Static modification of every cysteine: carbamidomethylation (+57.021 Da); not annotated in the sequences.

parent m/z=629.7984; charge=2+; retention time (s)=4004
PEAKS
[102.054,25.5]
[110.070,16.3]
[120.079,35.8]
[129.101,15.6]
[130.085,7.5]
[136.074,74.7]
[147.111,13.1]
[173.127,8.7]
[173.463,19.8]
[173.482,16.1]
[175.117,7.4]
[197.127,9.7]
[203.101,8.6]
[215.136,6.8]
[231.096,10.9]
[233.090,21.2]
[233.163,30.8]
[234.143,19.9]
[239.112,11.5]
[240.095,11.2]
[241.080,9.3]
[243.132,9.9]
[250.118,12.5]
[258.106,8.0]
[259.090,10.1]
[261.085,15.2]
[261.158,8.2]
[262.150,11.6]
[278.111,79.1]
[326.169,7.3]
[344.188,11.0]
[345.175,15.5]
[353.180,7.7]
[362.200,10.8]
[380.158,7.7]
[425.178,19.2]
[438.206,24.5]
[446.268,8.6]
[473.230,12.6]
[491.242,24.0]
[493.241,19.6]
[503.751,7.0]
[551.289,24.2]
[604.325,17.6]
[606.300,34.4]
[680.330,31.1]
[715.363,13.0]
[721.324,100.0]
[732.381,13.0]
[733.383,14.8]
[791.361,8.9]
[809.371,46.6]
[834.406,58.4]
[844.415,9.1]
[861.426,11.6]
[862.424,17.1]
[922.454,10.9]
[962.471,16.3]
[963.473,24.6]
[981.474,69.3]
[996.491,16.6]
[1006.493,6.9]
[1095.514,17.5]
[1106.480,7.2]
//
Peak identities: {"Imm-F": 120.079, "Imm-Y": 136.074, "y1": 175.117, "internal-FI-CO": 233.163, "a2": 250.118, "b2-NH3": 261.085, "internal-FI": 261.158, "y2": 262.150, "b2": 278.111, "b3": 425.178, "y4": 446.268, "y8++": 491.242, "y5": 606.300, "y6": 721.324, "y7": 834.406, "y8": 981.474, "y9": 1095.514}
Interpretation: YNFIDCAISR (confident, 99%)
Chemical formula: C55H83N15O17S | Calculated monoisotopic mass: 1257.5812 Da | Precursor error: +0.8 ppm | Intensity explained: 47% | Bonds covered: 8 of 9 | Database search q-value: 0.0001
Likely co-fragmented peptide: HTQALEELTEQLEQSK, charge 3, m/z 628.65; its peaks: y1 147.111, y2 234.143, b2 239.112, y3 362.200, b4 438.206, b5 551.289, y5 604.325, b6 680.330, y6 732.381, b7 809.371, y7 861.426, b8 922.454, y8 962.471

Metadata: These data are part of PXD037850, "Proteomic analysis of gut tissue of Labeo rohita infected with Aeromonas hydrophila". The material is from Labeo rohita. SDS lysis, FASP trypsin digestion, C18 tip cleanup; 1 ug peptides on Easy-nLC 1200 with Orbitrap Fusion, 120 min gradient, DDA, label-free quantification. Experimental condition: material: intestine tissue; treatment: vehicle (PBS injection); time: 48 hours post infection. Cleaved with trypsin. MS/MS on Orbitrap Fusion, fragmentation by HCD.